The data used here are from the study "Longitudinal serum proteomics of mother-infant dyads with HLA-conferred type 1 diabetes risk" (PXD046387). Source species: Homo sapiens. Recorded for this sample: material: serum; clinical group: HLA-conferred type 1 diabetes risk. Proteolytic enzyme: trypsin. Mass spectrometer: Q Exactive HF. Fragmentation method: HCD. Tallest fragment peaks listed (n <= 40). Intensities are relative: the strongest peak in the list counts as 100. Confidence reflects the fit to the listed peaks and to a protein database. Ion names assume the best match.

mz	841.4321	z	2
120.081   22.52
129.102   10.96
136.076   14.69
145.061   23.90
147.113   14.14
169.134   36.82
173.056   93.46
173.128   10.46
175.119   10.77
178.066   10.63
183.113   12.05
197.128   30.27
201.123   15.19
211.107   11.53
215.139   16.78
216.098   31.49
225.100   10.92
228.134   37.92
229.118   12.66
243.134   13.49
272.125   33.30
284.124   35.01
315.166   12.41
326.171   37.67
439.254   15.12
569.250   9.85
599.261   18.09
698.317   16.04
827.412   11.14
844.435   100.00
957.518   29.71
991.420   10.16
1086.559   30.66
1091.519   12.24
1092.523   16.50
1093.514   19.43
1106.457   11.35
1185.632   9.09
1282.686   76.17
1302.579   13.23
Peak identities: 129.10 = y1-H2O | 145.06 = a1 | 147.11 = y1 | 169.13 = internal PV-CO | 173.06 = b1 | 197.13 = internal PV | 201.12 = internal VE-CO | 211.11 = internal VE-H2O | 215.14 = internal EL-CO | 228.13 = internal VQ | 229.12 = internal VE | 243.13 = internal EL | 272.13 = b2 | 326.17 = internal PVE | 439.25 = internal PVEL | 599.26 = internal PNC(+57.02)NL | 827.41 = y7-NH3 | 844.44 = y7 | 957.52 = y8 | 1086.56 = y9 | 1185.63 = y10 | 1282.69 = y11
Peptide call: (+43.01)-EVQPVELPNC(+57.02)NLVK
Confidence: strong
Theoretical neutral mass: 1680.8505 Da | Precursor mass error: -0.5 ppm | Intensity explained: 71% | Bond coverage: 8 of 13 | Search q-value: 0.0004 | Protein match: Serum paraoxonase/arylesterase 1 (PON1, P27169) | Position in protein: 33-46 | Protein's organism: Homo sapiens | Neutral mass: 1680.850 Da